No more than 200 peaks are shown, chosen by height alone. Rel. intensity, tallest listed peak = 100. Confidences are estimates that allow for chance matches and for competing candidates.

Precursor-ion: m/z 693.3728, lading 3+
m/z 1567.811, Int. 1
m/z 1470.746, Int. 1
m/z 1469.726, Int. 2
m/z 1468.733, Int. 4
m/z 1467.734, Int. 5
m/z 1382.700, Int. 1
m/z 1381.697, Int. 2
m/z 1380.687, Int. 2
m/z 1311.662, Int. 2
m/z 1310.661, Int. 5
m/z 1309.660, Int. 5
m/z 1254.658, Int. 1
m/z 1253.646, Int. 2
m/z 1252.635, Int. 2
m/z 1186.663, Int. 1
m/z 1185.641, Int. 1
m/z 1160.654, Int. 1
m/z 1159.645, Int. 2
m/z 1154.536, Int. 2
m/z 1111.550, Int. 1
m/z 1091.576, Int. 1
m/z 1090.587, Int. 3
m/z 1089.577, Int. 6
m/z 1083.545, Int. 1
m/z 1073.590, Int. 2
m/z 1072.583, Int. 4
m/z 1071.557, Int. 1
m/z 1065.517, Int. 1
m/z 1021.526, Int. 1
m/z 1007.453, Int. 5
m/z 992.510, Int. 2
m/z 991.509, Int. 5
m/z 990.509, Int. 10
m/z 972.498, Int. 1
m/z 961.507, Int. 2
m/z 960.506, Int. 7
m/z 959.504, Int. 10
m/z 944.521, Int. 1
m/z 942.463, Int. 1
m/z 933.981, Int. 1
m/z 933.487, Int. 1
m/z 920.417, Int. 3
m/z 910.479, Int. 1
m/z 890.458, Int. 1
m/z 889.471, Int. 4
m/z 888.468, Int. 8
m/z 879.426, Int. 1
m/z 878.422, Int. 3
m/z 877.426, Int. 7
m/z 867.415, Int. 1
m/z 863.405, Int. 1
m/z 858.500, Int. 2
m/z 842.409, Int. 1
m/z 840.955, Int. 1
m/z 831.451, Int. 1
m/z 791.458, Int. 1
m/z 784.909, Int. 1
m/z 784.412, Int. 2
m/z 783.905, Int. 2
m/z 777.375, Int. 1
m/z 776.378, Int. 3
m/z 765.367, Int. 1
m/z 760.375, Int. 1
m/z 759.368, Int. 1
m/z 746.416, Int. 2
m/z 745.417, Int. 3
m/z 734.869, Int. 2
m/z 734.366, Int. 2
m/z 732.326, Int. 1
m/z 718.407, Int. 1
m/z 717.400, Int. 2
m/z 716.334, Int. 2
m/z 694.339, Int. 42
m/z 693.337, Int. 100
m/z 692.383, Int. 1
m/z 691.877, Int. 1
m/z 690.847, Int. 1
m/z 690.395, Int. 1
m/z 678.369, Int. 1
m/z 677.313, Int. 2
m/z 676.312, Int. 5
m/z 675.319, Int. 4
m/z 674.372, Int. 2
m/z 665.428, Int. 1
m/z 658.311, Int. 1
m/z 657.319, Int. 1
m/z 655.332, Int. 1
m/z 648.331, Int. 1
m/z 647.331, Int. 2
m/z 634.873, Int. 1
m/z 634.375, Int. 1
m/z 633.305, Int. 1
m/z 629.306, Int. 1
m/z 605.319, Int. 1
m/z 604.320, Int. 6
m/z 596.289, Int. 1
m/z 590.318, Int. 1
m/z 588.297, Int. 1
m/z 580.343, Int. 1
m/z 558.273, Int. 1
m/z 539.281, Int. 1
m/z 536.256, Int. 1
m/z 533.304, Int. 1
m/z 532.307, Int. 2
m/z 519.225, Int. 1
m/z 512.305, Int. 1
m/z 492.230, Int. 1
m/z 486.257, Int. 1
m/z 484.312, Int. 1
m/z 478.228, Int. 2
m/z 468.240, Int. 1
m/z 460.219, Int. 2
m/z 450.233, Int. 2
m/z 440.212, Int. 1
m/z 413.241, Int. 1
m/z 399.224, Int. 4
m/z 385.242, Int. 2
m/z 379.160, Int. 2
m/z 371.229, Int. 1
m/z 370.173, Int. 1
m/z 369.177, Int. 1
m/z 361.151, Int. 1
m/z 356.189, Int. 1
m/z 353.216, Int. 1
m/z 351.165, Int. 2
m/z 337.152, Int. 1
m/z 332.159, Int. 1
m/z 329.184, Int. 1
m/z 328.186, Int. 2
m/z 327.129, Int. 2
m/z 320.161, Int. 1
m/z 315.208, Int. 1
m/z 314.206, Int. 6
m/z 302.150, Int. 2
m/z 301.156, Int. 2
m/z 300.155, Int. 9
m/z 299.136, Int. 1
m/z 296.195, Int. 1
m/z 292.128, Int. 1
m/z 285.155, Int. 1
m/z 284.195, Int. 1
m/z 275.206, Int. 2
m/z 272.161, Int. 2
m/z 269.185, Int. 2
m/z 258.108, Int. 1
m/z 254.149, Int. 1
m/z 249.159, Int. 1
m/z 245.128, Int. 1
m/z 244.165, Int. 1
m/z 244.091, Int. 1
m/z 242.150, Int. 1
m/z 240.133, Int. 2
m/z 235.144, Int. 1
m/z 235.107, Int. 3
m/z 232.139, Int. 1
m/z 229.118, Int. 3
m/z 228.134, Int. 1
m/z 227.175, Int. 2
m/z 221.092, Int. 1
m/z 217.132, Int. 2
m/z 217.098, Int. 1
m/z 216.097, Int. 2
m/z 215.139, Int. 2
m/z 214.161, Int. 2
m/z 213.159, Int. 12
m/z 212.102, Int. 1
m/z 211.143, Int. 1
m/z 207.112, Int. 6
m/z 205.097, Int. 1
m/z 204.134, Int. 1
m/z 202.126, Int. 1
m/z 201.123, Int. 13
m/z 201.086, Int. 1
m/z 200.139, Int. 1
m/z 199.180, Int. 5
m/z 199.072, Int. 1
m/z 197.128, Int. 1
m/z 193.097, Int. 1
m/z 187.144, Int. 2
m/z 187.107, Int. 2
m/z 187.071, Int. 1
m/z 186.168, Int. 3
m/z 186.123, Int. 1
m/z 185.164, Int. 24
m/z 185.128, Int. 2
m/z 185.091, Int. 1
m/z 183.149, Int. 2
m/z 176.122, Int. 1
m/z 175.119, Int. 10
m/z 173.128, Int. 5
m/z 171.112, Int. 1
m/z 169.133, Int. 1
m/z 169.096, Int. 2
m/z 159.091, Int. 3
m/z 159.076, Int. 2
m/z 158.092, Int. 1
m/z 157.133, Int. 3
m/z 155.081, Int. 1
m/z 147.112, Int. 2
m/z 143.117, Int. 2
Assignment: VLADIVSAGYVLTEDAE[Carbamidomethyl]KK
Probability: 70%
Annotation:
147.112	y1
185.164	a2
186.168	a2 iso1
213.159	b2
214.161	b2 iso1
216.097	internal-SAG
217.098	internal-SAG iso1
275.206	y2
284.195	b3
292.128	internal-AGY
296.195	internal-VLT-H2O
300.155	internal-LAD
301.156	internal-LAD iso1
314.206	internal-VLT
315.208	internal-VLT iso1
320.161	internal-GYV
328.186	internal-DIV
371.229	a4
379.160	internal-SAGY
399.224	b4
413.241	internal-LADI
484.312	a5
512.305	b5
532.307	y4
647.331	y5
648.331	y5 iso1
655.332	y11 2+
690.847	y12 2+
734.366	y13 2+
734.869	y13 2+ iso1
776.378	y6
777.375	y6 iso1
783.905	y14 2+
784.412	y14 2+ iso1
784.909	y14 2+ iso2
831.451	y15-H2O 2+
877.426	y7
878.422	y7 iso1
879.426	y7 iso2
933.487	y17 2+
933.981	y17 2+ iso1
972.498	y8-H2O
990.509	y8
991.509	y8 iso1
992.510	y8 iso2
1071.557	y9-H2O
1089.577	y9
1090.587	y9 iso1
1252.635	y10
1253.646	y10 iso1
1254.658	y10 iso2
1309.660	y11
1310.661	y11 iso1
1311.662	y11 iso2
1380.687	y12
1381.697	y12 iso1
1382.700	y12 iso2
1467.734	y13
1468.733	y13 iso1
1469.726	y13 iso2

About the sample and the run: The sample originates from Phaeodactylum tricornutum. The sample: material: cells. Proteins were cut into peptides with trypsin. Instrument | Q Exactive Plus.